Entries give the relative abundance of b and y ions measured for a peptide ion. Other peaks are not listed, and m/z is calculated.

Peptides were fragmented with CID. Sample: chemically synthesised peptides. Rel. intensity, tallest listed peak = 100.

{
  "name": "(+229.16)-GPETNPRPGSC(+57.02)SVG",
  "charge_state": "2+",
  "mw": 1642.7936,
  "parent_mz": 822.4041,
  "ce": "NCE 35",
  "mz": [287.192, 384.244, 410.193, 422.170, 491.269, 513.287, 539.796, 568.307, 611.823, 614.335, 663.277, 679.312, 691.838, 728.378, 735.354, 784.888, 825.430, 916.431, 981.531, 1030.474, 1131.521, 1260.564, 1357.616, 1469.700],
  "intensity": [16, 8, 1, 2, 16, 54, 3, 5, 8, 21, 60, 6, 16, 100, 59, 43, 1, 88, 35, 25, 78, 2, 40, 11],
  "annotation": ["b_1", "b_2", "y_8^2", "y_4", "b_7^2", "b_3", "b_8^2", "b_9^2", "b_10^2", "b_4", "y_7", "y_13^2", "b_11^2", "b_5", "b_12^2", "b_13^2", "b_6", "y_9", "b_7", "y_10", "y_11", "y_12", "y_13", "b_12"]
}

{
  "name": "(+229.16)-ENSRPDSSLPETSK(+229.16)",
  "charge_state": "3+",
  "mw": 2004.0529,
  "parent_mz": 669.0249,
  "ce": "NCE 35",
  "mz": [359.213, 376.276, 395.729, 407.224, 463.308, 464.738, 473.256, 495.787, 508.254, 539.303, 551.770, 560.288, 564.355, 596.817, 608.312, 645.343, 656.838, 693.398, 716.389, 721.360, 723.393, 766.910, 771.883, 790.451, 815.400, 823.931, 903.535, 928.469, 990.567, 1077.599, 1102.533, 1215.617, 1289.679],
  "intensity": [11, 7, 8, 1, 10, 100, 6, 1, 5, 2, 10, 3, 26, 2, 28, 10, 16, 12, 3, 20, 2, 4, 6, 42, 2, 14, 5, 4, 4, 27, 1, 6, 3],
  "annotation": ["b_1", "y_1", "y_5^2", "b_5^2", "y_2", "b_6^2", "b_2", "y_7^2", "b_7^2", "y_8^2", "b_8^2", "b_3", "y_3", "y_9^2", "b_9^2", "y_10^2", "b_10^2", "y_4", "b_4", "b_11^2", "y_11^2", "y_12^2", "b_12^2", "y_5", "b_13^2", "y_13^2", "y_6", "b_6", "y_7", "y_8", "b_8", "b_9", "y_10"]
}

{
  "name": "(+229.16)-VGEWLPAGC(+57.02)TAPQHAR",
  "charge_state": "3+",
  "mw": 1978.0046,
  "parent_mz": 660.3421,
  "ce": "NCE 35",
  "mz": [246.156, 304.667, 329.239, 340.185, 383.215, 386.260, 390.709, 470.725, 499.235, 511.274, 515.303, 534.754, 583.280, 608.326, 639.822, 679.363, 701.382, 780.411, 797.383, 814.466, 825.894, 867.435, 902.954, 911.519, 940.442, 982.556, 997.463, 1039.577, 1068.500, 1165.553, 1199.608, 1371.693],
  "intensity": [3, 6, 4, 3, 6, 5, 1, 5, 13, 4, 11, 5, 91, 52, 87, 16, 32, 15, 8, 100, 4, 11, 10, 33, 8, 6, 13, 5, 4, 19, 1, 3],
  "annotation": ["y_2", "y_5^2", "b_1", "y_6^2", "y_3", "b_2", "y_7^2", "y_8^2", "y_9^2", "y_4", "b_3", "y_10^2", "y_11^2", "y_5", "y_12^2", "y_6", "b_4", "y_7", "y_14^2", "b_5", "y_15^2", "b_14^2", "b_15^2", "b_6", "y_8", "b_7", "y_9", "b_8", "y_10", "y_11", "b_9", "b_11"]
}

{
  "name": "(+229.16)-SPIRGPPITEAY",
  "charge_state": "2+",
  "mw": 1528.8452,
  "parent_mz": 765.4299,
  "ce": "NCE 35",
  "mz": [253.118, 317.202, 382.161, 419.261, 467.787, 524.329, 527.339, 574.853, 607.332, 639.374, 674.893, 683.440, 740.462, 790.398, 847.420, 1003.521, 1047.651, 1148.699, 1213.658, 1277.741],
  "intensity": [2, 8, 1, 1, 4, 7, 4, 9, 2, 100, 87, 35, 5, 7, 4, 3, 9, 4, 21, 3],
  "annotation": ["y_2", "b_1", "y_3", "b_6^2", "b_7^2", "b_8^2", "b_3", "b_9^2", "y_11^2", "b_10^2", "b_11^2", "b_4", "b_5", "y_7", "y_8", "y_9", "b_8", "b_9", "y_11", "b_10"]
}

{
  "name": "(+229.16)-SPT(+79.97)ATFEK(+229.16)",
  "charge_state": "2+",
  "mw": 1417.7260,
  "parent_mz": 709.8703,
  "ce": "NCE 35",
  "mz": [317.202, 376.276, 377.221, 412.739, 414.255, 503.246, 505.318, 551.773, 595.269, 652.387, 666.306, 753.434, 767.354, 824.472, 1005.486, 1043.465, 1102.538],
  "intensity": [25, 37, 9, 1, 10, 2, 12, 7, 22, 93, 16, 24, 3, 100, 15, 10, 15],
  "annotation": ["b_1", "y_1", "y_4^2", "y_5^2", "b_2", "y_6^2", "y_2", "y_7^2", "b_3", "y_3", "b_4", "y_4", "b_5", "y_5", "y_6", "b_7", "y_7"]
}

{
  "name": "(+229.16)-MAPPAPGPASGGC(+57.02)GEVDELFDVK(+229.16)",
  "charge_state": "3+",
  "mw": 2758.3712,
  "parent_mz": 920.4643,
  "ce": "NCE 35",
  "mz": [361.211, 376.276, 432.248, 475.344, 490.287, 529.301, 590.371, 661.856, 690.366, 697.390, 737.440, 770.382, 794.443, 798.892, 827.403, 850.524, 851.465, 870.919, 906.438, 948.517, 954.964, 979.566, 983.475, 1019.555, 1032.001, 1067.520, 1094.593, 1106.587, 1116.046, 1163.608, 1164.573, 1193.661, 1200.091, 1220.630, 1379.726, 1380.660, 1566.724, 1665.793],
  "intensity": [7, 33, 34, 14, 1, 2, 19, 2, 2, 100, 27, 3, 2, 4, 3, 12, 9, 11, 4, 2, 4, 5, 1, 10, 63, 1, 17, 7, 1, 3, 13, 18, 1, 2, 1, 3, 1, 1],
  "annotation": ["b_1", "y_1", "b_2", "y_2", "y_6^2", "b_3", "y_3", "y_9^2", "y_10^2", "b_5", "y_4", "y_11^2", "b_6", "y_12^2", "y_13^2", "y_5", "b_7", "y_14^2", "y_15^2", "b_8", "y_16^2", "y_6", "y_17^2", "b_9", "y_18^2", "y_19^2", "y_7", "b_10", "y_20^2", "b_11", "y_21^2", "y_8", "y_22^2", "b_12", "y_10", "b_13", "b_15", "b_16"]
}